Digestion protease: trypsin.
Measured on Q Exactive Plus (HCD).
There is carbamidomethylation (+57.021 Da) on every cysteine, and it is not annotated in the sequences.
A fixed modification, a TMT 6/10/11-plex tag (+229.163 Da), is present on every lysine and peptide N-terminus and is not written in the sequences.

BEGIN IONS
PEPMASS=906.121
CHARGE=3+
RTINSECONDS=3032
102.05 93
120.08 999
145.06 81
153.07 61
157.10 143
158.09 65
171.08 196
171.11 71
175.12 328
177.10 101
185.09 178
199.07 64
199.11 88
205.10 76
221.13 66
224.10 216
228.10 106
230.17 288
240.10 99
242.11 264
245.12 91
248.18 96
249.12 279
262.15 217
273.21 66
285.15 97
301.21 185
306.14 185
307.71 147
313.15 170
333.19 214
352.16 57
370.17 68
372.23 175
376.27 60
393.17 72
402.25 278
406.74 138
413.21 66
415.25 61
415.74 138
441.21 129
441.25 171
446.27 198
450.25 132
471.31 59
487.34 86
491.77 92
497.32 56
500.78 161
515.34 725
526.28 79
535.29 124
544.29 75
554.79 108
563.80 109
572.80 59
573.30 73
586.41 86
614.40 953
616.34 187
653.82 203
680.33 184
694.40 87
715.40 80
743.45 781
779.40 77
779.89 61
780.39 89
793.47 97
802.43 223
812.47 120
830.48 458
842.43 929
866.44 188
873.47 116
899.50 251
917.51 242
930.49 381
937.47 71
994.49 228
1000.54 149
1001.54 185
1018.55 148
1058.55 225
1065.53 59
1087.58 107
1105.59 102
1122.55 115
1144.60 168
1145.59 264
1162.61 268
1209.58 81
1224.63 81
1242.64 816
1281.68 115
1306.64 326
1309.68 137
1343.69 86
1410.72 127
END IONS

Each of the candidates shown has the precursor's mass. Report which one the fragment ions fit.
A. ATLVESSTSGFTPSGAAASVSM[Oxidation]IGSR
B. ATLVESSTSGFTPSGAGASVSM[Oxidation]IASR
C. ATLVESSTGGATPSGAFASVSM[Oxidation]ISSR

Select B (ATLVESSTSGFTPSGAGASVSM[Oxidation]IASR). In terms of matched b and y ions, the counts are 20 for A, 26 for B and 10 for C.

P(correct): 0.99
Assignments:
102.05 Imm-E
120.08 Imm-F
145.06 int SG
157.10 int PS-CO
158.09 y1-NH3
171.11 int TP-CO
175.12 y1
177.10 int GF-CO
185.09 int PS
199.11 int TP
205.10 int GF
221.13 int FT-CO
224.10 int PSG-H2O
230.17 cleaved tag
242.11 int PSG
245.12 y2-NH3
249.12 int FT
262.15 y2
273.21 a1
301.21 b1
306.14 int GFT
313.15 int PSGA
333.19 y3
370.17 int PSGAG
393.17 int TSGF
402.25 b2
441.21 int PSGAGA
446.27 y4
487.34 a3
497.32 b3-H2O
515.34 b3
586.41 a4
614.40 b4
616.34 y6-CH4SO
653.82 y14²⁺
680.33 y6
743.45 b5
779.40 y7
802.43 y8-CH4SO
812.47 b6-H2O
830.48 b6
866.44 y8
873.47 y9-CH4SO
899.50 b7-H2O
917.51 b7
930.49 y10-CH4SO
937.47 y9
994.49 y10
1000.54 b8-H2O
1001.54 y11-CH4SO
1018.55 b8
1058.55 y12-CH4SO
1065.53 y11
1087.58 b9-H2O
1105.59 b9
1122.55 y12
1144.60 b10-H2O
1145.59 y13-CH4SO
1162.61 b10
1209.58 y13
1242.64 y14-CH4SO
1281.68 a11
1306.64 y14
1309.68 b11
1343.69 y15-CH4SO
1410.72 b12